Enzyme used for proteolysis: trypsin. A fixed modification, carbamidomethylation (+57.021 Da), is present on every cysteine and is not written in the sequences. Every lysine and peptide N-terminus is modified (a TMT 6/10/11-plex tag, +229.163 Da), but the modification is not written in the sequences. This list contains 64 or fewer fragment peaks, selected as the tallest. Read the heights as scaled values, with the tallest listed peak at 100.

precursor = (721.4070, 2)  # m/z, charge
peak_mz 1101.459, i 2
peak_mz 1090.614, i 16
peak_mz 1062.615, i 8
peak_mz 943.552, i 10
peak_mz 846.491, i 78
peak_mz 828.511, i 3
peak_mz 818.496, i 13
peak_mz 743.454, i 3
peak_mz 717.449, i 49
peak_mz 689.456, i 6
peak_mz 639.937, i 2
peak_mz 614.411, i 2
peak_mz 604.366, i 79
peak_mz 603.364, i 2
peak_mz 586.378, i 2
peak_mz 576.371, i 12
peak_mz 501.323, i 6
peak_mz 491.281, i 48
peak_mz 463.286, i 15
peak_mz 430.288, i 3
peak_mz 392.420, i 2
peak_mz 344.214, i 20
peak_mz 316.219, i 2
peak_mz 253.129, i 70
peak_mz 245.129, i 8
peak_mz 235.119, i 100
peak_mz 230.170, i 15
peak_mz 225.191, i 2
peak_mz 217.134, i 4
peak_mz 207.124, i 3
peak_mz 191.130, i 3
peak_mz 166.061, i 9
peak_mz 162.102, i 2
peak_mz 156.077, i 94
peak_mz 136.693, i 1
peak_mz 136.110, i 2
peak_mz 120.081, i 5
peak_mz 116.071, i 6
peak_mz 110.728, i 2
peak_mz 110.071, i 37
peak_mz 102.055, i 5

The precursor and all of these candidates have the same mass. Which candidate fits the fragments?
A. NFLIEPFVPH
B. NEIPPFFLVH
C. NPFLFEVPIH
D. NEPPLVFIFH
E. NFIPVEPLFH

NFLIEPFVPH, option A. Per candidate, the matched b and y ions number 9 for A, 2 for B, 2 for C, 2 for D and 4 for E.

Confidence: 99%
Annotation: 156.077 (y1); 253.129 (y2); 344.214 (b1); 491.281 (b2); 604.366 (b3); 717.449 (b4); 846.491 (b5); 943.552 (b6); 1090.614 (b7); 235.119 (y2-H2O); 316.219 (a1); 463.286 (a2); 576.371 (a3); 689.456 (a4); 818.496 (a5); 1062.615 (a7); 217.134 (PF-CO internal); 245.129 (PF internal); 102.055 (Imm-E); 110.071 (Imm-H); 120.081 (Imm-F); 230.170 (tag ion)